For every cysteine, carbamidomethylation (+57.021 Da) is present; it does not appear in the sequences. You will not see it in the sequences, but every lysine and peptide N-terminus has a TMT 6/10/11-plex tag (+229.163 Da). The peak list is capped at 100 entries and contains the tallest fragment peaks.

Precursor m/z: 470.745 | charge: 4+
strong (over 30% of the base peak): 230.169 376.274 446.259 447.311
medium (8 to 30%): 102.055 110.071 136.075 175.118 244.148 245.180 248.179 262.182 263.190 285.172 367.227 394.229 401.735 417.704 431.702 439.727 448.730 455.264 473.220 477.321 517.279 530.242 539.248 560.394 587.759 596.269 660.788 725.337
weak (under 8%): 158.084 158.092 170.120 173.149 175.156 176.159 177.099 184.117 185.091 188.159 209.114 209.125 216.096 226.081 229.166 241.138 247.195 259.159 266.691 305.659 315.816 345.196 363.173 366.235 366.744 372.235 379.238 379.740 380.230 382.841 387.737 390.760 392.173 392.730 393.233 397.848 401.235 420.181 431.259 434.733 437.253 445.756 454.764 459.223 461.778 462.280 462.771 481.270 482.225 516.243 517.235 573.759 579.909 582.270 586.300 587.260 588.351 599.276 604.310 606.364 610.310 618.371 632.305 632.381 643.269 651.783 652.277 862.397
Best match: HNEDHTNNELAK (confidence 99%)
Modified residues: only the fixed ones | Explained intensity: 47% | From protein: Activating signal cointegrator 1 complex subunit 3 (Ascc3, E9PZJ8) | Species: Mus musculus | Observed mass: 1878.951 Da
Assigned peaks: y1 = 376.274; y2 = 447.311; y3 = 560.394; b1 = 367.227; b1(2+) = 184.117; b2 = 481.270; b2(2+) = 241.138; b3 = 610.310; b3(2+) = 305.659; b4 = 725.337; b4(2+) = 363.173; b5 = 862.397; b5(2+) = 431.702; b6(2+) = 482.225; b7(2+) = 539.248; b8(2+) = 596.269; b8(3+) = 397.848; b9(2+) = 660.788; y5-H2O(2+) = 393.233; b6-H2O(2+) = 473.220; b7-H2O(2+) = 530.242; b8-H2O(2+) = 587.260; b8-NH3(2+) = 587.759; b9-H2O(2+) = 651.783; b9-NH3(2+) = 652.277; imm(E) = 102.055; imm(H) = 110.071; intact tag = 230.169

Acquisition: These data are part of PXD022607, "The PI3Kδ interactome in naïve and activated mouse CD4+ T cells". The sample under study is from Mus musculus. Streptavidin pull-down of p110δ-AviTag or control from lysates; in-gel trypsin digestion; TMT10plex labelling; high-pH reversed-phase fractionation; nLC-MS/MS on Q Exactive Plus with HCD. The sample was digested using trypsin. Data were collected with HCD fragmentation on Q Exactive Plus.